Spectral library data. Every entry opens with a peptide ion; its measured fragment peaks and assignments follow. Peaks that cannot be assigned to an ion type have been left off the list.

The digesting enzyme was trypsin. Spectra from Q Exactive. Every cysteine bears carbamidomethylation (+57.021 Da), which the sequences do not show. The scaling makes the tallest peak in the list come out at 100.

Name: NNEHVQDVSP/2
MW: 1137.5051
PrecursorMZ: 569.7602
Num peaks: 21
84.045 2 imm. E-H2O
87.056 4 a1
88.040 2 imm. D
101.071 2 imm. Q
110.072 33 imm. H
116.071 100 y1
185.092 4 y2-H2O
203.103 47 y2
229.093 4 b2
302.134 3 int DVS
366.176 3 int EHV
467.199 7 a4
478.170 5 b4-NH3
480.220 8 int NEHV
495.194 24 b4
566.267 8 a5
594.263 29 b5
820.321 14 b7-NH3
837.349 52 b7
908.424 3 a8
936.419 4 b8
Confidence: 99%

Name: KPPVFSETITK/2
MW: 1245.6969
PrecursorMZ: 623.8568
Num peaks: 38
86.095 17 imm. L/I
101.108 2 a1
120.081 2 imm. F
129.103 38 y1-H2O
130.087 6 y1-NH3
147.113 10 y1
169.134 7 int PV-CO
187.144 3 int TI-CO
195.113 2 int PP
197.129 8 int PV
208.145 5 b2-H2O
209.129 3 b2-NH3
215.139 1 int TI
226.155 8 b2
230.151 2 y2-H2O
248.161 14 y2
294.182 4 int PPV
305.198 1 b3-H2O
344.198 2 int PVF
361.246 1 y3
441.252 4 int PPVF
462.293 6 y4
550.805 2 b10(2+)
591.339 1 y5
657.325 3 int PPVFSE
661.321 6 int PVFSET
678.370 8 y6
785.423 1 b7
825.436 28 y7
868.458 3 b8-H2O
886.469 5 b8
924.506 14 y8
999.547 2 b9
1003.546 4 y9-H2O
1021.559 85 y9
1100.591 1 b10
1118.608 100 y10
1246.708 8 precursor
Confidence: 99%

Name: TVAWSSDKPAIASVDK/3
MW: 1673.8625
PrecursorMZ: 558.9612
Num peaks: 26
129.102 40 y1-H2O
130.086 8 y1-NH3
141.102 2 int PA-CO
147.112 14 y1
159.091 29 imm. W
169.097 4 int PA
173.128 100 a2
185.129 3 int AI
201.123 28 b2
230.128 13 int AW-CO
244.129 7 y2-H2O
258.123 13 int AW
262.139 13 y2
272.159 2 b3
282.180 4 int PAI
353.216 3 int PAIA
361.208 3 y3
448.240 10 y4
519.277 7 y5
632.357 3 y6
728.869 1 y14-H2O(2+)
800.448 28 y8
1130.598 1 y11
1217.625 16 y12
1403.714 3 y13
1474.732 5 y14
Confidence: 99%